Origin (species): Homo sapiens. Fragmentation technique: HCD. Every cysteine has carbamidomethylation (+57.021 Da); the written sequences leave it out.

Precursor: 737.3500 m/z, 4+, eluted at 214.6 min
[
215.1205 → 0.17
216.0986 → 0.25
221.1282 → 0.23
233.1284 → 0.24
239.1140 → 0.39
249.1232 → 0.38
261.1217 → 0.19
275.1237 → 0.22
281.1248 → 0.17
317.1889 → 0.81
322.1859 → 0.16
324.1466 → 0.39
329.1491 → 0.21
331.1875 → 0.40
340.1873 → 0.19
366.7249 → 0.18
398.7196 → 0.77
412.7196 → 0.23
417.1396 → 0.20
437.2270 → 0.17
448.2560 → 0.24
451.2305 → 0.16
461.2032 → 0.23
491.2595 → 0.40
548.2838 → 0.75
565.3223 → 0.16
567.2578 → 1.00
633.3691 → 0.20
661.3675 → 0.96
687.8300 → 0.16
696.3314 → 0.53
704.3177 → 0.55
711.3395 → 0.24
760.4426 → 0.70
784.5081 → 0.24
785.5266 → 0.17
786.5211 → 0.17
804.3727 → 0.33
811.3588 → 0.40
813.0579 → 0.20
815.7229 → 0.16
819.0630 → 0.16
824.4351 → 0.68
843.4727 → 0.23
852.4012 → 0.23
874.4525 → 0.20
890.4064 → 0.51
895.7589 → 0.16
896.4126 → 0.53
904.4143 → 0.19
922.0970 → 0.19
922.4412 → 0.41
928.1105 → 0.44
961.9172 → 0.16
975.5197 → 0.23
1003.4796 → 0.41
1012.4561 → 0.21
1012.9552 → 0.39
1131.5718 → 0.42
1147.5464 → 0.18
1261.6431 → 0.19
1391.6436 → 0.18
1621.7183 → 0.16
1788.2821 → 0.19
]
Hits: {"YPIEHGIITNWDDMEKIWHHTFY selected as M+1": "80%", "YPIEHGIITN(+0.98)WDDMEKIWHHTFY": "10%"}
Labelled peaks for the first candidate:
mz,ion
329.1491,y2
567.2578,y4
704.3177,y5
890.4064,y6
1003.4796,y7
1131.5718,y8
1391.6436,y10
696.3314,y10^2
1621.7183,y12
811.3588,y12^2
904.4143,y13^2
895.7589,y21^3
928.1105,y22^3
261.1217,b2
922.0970,b22^3
275.1237,y4-H2O^2
687.8300,y10-NH3^2
711.3395,b12-H2O^2
233.1284,a2
340.1873,internal PIE
417.1396,internal WDD
437.2270,internal IWH
461.2032,internal WHH
565.3223,internal KIWH